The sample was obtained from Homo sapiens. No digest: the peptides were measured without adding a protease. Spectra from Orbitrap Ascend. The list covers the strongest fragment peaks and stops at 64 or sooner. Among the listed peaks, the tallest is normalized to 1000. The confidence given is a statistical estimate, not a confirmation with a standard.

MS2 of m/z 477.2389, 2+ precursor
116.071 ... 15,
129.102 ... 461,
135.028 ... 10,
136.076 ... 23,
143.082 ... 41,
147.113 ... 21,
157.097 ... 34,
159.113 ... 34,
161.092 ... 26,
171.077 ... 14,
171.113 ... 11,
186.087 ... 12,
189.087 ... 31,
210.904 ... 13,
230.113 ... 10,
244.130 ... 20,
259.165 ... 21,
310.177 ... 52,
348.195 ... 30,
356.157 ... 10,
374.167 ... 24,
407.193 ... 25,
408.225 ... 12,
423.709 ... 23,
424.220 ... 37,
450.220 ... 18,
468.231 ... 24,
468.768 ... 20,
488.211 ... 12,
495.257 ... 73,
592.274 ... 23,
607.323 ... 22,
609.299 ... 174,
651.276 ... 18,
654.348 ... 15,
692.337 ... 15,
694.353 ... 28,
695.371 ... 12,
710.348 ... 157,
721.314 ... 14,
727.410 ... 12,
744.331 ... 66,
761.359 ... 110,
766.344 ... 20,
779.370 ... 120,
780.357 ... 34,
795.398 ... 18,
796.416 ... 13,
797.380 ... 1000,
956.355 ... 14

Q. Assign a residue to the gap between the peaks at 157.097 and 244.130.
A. Subtraction gives 87.033, which matches the residue mass of serine (S) (87.032).

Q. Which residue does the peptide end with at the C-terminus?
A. Lysine, K.

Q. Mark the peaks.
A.
a2: 129.10
imm Y: 136.08
y1: 147.11
b2: 157.10
internal ST-CO: 161.09
internal ST-H2O: 171.08
internal NA: 186.09
internal ST: 189.09
b3: 244.13
y2: 310.18
internal STNA: 374.17
y3-NH3: 407.19
y3: 424.22
parent-H2O 2+: 468.23
y4: 495.26
y5-NH3: 592.27
y5: 609.30
y6-H2O: 692.34
y6: 710.35
y7-H2O: 779.37
y7-NH3: 780.36
y7: 797.38

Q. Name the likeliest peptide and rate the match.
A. GVSTNANYK (prob. 99%)

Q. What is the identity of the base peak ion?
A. The signal at m/z 797.380 corresponds to y7, namely the last 7 residues (STNANYK), charge 1+.